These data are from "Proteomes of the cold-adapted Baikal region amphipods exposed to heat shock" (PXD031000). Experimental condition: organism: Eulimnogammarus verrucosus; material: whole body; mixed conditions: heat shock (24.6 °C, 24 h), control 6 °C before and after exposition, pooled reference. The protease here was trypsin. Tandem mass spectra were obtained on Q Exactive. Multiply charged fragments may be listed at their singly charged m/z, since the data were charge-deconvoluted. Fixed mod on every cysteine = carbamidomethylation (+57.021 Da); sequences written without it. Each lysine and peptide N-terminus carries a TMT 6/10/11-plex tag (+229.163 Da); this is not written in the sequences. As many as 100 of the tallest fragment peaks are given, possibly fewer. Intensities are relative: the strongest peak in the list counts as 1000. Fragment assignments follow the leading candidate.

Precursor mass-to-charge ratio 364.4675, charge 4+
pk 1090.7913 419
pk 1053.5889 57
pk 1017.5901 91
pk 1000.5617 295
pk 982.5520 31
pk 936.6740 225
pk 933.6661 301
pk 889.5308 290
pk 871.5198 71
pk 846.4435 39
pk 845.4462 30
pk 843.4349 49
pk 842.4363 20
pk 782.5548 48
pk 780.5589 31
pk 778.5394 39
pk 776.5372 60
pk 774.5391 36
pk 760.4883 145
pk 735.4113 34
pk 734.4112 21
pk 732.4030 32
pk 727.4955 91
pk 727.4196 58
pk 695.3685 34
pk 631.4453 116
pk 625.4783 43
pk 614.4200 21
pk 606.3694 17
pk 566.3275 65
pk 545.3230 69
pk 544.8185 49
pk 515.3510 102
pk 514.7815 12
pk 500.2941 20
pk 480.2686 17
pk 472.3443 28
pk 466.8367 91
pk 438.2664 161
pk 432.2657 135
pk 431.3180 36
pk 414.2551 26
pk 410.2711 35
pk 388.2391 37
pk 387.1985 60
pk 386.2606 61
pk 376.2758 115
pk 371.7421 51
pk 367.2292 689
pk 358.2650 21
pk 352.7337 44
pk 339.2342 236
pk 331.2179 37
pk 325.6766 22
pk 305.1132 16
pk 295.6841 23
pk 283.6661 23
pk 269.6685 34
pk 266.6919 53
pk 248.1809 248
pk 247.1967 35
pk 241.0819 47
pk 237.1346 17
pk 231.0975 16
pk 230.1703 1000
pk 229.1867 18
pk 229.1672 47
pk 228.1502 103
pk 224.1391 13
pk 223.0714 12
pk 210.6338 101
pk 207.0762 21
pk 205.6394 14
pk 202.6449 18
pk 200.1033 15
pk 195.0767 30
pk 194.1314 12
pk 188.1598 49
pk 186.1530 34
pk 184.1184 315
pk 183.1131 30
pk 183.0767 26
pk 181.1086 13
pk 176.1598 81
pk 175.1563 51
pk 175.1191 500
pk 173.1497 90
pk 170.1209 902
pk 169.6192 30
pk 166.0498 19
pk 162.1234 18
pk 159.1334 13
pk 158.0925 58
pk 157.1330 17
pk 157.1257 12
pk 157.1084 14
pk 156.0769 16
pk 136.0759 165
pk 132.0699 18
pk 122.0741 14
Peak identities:
mz,ion
175.12,y1 +R
266.69,y2++ +K
631.45,y3 +V
760.49,y4 +E
889.53,y5 +E
1017.59,y6 +Q
544.82,y7++ +A
367.23,b1 +H
184.12,b1++
438.27,b2 +A
566.33,b3 +Q
283.67,b3++
695.37,b4 +E
157.11,y1-H2O
158.09,y1-NH3
515.35,y2-NH3
614.42,y3-NH3
371.74,y4-H2O++
871.52,y5-H2O
1000.56,y6-NH3
500.29,y6-H2O++
210.63,b2-H2O++
339.23,a1
410.27,a2
230.17,cleaved tag
Assignment: HAQEEVKR (firm, 99%)
Calculated monoisotopic mass: 1453.8407 Da; Error: +0.1 ppm; Bond coverage: 7 of 7